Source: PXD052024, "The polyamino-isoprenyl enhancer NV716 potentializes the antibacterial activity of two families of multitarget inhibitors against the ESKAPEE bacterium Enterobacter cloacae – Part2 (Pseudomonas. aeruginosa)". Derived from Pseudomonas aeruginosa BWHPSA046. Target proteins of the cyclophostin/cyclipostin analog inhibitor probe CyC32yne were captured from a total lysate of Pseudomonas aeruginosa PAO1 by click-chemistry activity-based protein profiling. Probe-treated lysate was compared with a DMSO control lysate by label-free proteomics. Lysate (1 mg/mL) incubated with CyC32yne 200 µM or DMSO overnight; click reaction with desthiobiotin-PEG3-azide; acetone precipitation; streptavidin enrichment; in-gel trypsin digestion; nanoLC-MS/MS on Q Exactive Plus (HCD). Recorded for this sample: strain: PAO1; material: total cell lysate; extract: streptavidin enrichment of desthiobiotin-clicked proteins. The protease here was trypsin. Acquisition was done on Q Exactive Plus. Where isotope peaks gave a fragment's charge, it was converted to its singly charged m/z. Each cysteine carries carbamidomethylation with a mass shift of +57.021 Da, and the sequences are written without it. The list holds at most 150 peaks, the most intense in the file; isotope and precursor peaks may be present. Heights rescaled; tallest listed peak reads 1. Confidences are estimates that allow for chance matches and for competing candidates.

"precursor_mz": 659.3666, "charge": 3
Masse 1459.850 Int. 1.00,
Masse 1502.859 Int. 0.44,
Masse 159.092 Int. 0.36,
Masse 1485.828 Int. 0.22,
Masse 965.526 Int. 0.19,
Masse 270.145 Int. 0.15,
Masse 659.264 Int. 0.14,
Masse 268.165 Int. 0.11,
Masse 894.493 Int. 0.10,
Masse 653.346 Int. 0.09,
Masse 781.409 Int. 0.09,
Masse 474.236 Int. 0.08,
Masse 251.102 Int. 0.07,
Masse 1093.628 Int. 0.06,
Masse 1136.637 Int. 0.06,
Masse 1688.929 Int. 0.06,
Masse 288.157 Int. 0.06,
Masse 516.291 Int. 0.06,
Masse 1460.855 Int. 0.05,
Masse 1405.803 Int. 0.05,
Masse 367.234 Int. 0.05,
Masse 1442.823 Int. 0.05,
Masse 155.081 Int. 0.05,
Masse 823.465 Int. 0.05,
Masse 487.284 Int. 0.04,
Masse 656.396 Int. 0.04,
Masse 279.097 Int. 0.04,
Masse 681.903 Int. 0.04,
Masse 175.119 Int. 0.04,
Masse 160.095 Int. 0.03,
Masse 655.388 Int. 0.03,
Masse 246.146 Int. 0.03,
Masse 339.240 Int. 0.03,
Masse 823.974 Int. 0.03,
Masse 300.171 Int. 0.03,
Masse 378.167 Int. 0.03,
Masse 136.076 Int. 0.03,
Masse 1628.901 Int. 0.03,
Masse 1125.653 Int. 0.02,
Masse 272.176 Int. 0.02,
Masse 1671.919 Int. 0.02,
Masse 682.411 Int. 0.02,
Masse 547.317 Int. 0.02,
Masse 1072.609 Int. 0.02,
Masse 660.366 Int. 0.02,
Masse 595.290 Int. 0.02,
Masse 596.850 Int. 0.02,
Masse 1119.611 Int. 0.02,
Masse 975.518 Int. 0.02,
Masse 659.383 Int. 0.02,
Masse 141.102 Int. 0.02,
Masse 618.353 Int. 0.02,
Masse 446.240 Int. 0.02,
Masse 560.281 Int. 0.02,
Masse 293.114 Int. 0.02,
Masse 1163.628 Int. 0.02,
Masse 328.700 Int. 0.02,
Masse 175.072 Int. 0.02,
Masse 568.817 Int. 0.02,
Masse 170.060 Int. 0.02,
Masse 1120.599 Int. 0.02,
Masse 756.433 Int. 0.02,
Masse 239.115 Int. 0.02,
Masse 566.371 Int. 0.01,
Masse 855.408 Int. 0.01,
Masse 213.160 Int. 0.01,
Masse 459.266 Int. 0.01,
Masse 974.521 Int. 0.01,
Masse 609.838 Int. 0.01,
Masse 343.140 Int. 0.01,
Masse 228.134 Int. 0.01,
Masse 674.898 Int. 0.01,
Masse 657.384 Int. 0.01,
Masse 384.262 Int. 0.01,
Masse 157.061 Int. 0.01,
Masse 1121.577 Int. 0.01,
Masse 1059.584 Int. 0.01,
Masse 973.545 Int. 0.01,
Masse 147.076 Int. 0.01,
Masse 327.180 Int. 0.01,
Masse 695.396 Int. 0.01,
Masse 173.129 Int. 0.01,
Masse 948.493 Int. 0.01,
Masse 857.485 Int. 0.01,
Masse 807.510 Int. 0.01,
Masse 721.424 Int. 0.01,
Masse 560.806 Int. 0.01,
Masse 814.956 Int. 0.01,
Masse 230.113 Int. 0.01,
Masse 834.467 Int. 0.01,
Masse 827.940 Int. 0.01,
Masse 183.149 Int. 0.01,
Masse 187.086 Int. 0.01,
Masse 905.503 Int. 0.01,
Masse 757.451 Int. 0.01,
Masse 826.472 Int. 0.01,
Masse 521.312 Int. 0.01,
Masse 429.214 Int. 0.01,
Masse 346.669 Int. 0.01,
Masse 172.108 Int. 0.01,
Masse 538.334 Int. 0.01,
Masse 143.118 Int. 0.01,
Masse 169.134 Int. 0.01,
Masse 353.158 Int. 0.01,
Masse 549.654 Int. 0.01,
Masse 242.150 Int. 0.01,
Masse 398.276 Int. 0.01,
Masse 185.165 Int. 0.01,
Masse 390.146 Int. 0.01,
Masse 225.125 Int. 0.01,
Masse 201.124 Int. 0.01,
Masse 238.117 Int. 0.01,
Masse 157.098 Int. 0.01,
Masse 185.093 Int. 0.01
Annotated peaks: 147.076: a2; 155.081: internal PG; 157.061: b2-H2O; 159.092: immonium W; 160.095: immonium W 13C; 173.129: internal SL-CO; 175.072: b2; 175.119: y1; 185.165: internal LV-CO; 201.124: internal SL; 213.160: internal LV; 228.134: internal NL; 242.150: internal LQ; 268.165: internal PGL; 270.145: b3-H2O; 272.176: internal LW-CO; 288.157: b3; 300.171: internal LW; 327.180: y5^2; 367.234: internal PGLV; 384.262: internal LVK(+43.01); 446.240: a4; 474.236: b4; 516.291: y4; 538.334: internal PGLVK(+43.01); 568.817: y9^2; 609.838: y10-NH3^2; 618.353: y10^2; 653.346: y5; 674.898: y11^2; 781.409: y6; 894.493: y7; 948.493: y8-NH3; 965.526: y8; 1119.611: y9-NH3; 1136.637: y9; 1405.803: y12; 1485.828: y13-NH3; 1502.859: y13; 1671.919: y14-NH3; 1688.929: y14
Candidate: SSLWPGLVK(+43.01)ALQHNLNR
Est. probability: 90%
Chemical formula: C88H142N28O24
Explained intensity: 51%
Cleavages seen: 13 of 16
Source protein: Phenylalanine--tRNA ligase beta subunit (pheT, Q9I0A4)
Organism: Pseudomonas aeruginosa
Measured neutral mass: 1975.078 Da